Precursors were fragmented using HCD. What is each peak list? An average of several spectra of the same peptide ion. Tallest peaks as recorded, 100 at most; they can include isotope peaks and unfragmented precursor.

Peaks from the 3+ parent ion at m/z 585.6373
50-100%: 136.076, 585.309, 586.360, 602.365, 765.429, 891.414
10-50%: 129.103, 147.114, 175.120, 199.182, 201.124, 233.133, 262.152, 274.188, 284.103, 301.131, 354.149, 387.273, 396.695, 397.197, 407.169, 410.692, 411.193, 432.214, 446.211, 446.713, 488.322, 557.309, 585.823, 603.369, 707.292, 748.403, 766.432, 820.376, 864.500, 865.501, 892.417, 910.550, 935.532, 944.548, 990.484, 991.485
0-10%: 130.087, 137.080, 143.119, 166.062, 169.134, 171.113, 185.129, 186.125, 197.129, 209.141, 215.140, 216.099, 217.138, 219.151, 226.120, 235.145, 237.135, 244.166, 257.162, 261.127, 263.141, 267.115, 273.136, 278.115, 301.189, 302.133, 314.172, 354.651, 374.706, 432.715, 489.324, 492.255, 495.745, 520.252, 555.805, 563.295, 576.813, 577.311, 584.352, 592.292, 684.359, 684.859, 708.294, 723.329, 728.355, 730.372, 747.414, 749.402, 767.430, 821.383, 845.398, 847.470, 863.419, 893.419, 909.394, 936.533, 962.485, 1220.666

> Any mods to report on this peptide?
No modifications to list.

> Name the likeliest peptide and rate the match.
YHPHGDLAVYNTIVR [0.99]

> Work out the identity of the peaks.
m/z 175.120: y1
m/z 274.188: y2
m/z 387.273: y3
m/z 488.322: y4
m/z 602.365: y5
m/z 765.429: y6
m/z 864.500: y7
m/z 935.532: y8
m/z 1220.666: y11
m/z 301.131: b2
m/z 707.292: b6
m/z 354.149: b6 2+
m/z 820.376: b7
m/z 410.692: b7 2+
m/z 891.414: b8
m/z 446.211: b8 2+
m/z 990.484: b9
m/z 495.745: b9 2+
m/z 257.162: y2-NH3
m/z 747.414: y6-H2O
m/z 748.403: y6-NH3
m/z 374.706: y6-NH3 2+
m/z 847.470: y7-NH3
m/z 273.136: a2
m/z 863.419: a8
m/z 962.485: a9
m/z 143.119: internal AV-CO
m/z 171.113: internal AV
m/z 185.129: internal LA
m/z 197.129: internal TI-H2O
m/z 215.140: internal TI
m/z 216.099: internal NT
m/z 235.145: internal VY-CO
m/z 263.141: internal VY
m/z 278.115: internal YN
m/z 407.169: internal PHGD
m/z 520.252: internal PHGDL
m/z 136.076: immonium Y
m/z 137.080: immonium Y iso1
m/z 302.133: b2 iso1
m/z 354.651: b6 2+ iso1
m/z 411.193: b7 2+ iso1
m/z 446.713: b8 2+ iso1
m/z 489.324: y4 iso1
m/z 603.369: y5 iso1
m/z 708.294: b6 iso1
m/z 749.402: y6-NH3 iso1
m/z 766.432: y6 iso1
m/z 767.430: y6 iso2
m/z 821.383: b7 iso1
m/z 865.501: y7 iso1
m/z 892.417: b8 iso1
m/z 893.419: b8 iso2
m/z 936.533: y8 iso1
m/z 991.485: b9 iso1

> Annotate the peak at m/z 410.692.
The m/z 410.692 peak is b7 2+, meaning the first 7 residues (YHPHGDL), charge 2+.

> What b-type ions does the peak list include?
b2, b6, b7, b8 and b9.